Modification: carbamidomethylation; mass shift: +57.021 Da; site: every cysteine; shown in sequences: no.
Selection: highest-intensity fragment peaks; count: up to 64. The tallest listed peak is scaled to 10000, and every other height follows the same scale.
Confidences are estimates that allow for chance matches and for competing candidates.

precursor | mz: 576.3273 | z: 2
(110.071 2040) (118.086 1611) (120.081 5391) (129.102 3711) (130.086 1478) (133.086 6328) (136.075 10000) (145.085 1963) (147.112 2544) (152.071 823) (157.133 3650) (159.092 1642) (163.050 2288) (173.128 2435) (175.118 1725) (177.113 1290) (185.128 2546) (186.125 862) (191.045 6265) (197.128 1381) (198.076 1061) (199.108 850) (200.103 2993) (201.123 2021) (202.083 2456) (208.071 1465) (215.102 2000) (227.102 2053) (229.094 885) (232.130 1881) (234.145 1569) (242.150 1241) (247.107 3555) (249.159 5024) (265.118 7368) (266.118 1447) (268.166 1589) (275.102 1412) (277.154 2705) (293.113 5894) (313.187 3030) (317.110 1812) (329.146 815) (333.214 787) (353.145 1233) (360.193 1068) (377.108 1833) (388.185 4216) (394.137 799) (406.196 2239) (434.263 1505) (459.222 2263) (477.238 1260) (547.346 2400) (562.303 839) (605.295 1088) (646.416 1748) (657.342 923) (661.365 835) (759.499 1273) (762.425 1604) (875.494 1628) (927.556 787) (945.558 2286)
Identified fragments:
* 129.102 = y1-H2O
* 130.086 = y1-NH3
* 136.075 = Imm-Y
* 147.112 = y1
* 201.123 = y2-NH3
* 249.159 = a2
* 277.154 = b2
* 562.303 = y6
* 661.365 = y7
* 762.425 = y8
* 875.494 = y9
Sequence: YLLTVMAAAAK
Match confidence: 0.99
Modifications: none; Mass error: -1.7 ppm; Intensity explained: 22%; Backbone bonds with an ion: 5 of 10; Protein match: A disintegrin and metalloproteinase with thrombospondin motifs 4 (ADAMTS4, O75173); Organism: Homo sapiens; Precursor neutral mass: 1150.640 Da

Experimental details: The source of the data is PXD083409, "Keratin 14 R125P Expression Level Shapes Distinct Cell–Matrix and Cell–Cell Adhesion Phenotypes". The biological source of the sample is Homo sapiens. Conditions of this sample: material: integrin adhesion complexes from keratinocytes; time: 72 h culture; extract: DTBP-crosslinked integrin adhesion complex isolation, in-gel trypsin digestion. The proteins underwent trypsin digestion. Measured on Q Exactive HF.